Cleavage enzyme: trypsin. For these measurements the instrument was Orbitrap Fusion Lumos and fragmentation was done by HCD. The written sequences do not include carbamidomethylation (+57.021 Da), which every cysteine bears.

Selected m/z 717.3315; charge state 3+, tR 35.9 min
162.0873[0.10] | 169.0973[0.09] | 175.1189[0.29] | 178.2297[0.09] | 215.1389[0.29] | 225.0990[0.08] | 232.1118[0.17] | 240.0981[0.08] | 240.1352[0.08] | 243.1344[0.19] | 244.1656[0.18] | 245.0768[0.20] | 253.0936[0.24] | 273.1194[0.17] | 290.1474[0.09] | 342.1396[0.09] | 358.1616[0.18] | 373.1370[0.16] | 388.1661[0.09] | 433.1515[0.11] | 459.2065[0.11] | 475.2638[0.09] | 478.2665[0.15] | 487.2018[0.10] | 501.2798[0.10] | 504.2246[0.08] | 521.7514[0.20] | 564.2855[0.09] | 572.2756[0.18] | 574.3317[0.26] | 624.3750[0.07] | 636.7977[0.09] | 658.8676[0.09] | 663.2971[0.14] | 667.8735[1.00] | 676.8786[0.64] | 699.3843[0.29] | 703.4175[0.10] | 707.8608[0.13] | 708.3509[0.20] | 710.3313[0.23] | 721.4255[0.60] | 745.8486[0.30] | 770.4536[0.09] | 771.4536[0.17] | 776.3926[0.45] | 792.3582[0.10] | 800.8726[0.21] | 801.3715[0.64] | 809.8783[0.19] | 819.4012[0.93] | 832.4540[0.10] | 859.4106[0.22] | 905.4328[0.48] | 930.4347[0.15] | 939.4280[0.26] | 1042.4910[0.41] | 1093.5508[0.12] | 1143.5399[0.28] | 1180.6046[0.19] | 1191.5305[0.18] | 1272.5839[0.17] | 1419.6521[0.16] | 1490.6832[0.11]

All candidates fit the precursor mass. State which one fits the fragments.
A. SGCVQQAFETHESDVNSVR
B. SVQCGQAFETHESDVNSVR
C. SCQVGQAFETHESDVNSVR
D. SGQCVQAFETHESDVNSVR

D
b and y ions matched to peaks: 16 for A, 16 for B, 16 for C and 20 for D.

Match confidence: 0.90
Peak identities: 175.1189 y1, 273.1194 b3, 388.1661 internal QCV, 433.1515 b4, 459.2065 internal CVQA, 475.2638 y4, 521.7514 y9++, 572.2756 y10++, 574.3317 y5, 636.7977 y11++, 710.3313 y12++, 745.8486 y13++, 776.3926 y7, 800.8726 y14-H2O++, 801.3715 y14-NH3++, 809.8783 y14++, 859.4106 y15++, 905.4328 y8, 939.4280 y16++, 1042.4910 y9, 1143.5399 y10, 1272.5839 y11, 1419.6521 y12, 1490.6832 y13